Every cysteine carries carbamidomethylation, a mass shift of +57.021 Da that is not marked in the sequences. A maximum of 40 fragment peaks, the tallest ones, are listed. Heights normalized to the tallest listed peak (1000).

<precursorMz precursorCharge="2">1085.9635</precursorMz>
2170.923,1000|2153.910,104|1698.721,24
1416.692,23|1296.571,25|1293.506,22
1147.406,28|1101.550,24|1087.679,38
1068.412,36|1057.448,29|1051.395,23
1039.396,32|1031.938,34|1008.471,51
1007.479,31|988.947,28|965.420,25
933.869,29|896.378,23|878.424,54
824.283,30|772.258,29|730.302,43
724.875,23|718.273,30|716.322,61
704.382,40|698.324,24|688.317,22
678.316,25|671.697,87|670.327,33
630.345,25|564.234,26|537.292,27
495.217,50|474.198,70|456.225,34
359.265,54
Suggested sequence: GTWEELCNSSEM[+15.9949]ENEVLK, probability 90%
Modifications: oxidation on M12
Elemental formula: C89H139N23O36S2
Monoisotopic mass: 2169.9195 Da
Precursor error: -3.2 ppm
Intensity explained: 56%
Bond coverage: 6 of 17
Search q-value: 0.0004
Species: Mus musculus
Neutral mass: 2169.912 Da
Interpreted peaks:
359.265: y3
474.198: b4
698.324: b6-H2O
716.322: b6
878.424: y7
1007.479: y8
1057.448: y17++
1293.506: b11
2170.923: parent

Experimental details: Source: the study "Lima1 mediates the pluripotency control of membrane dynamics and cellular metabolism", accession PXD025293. Material from Mus musculus was analysed. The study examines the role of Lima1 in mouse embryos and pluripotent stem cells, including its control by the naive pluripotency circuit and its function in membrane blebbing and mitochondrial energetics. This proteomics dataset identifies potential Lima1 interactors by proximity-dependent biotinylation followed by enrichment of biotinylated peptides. Sample conditions: treatment: proximity-dependent biotinylation of Lima1 interactors; extract: anti-biotin antibody enrichment of biotinylated peptides. Digestion protease: trypsin. The experiment used timsTOF Pro as its mass spectrometer. The software merged each recognised isotope cluster into one peak at charge 1.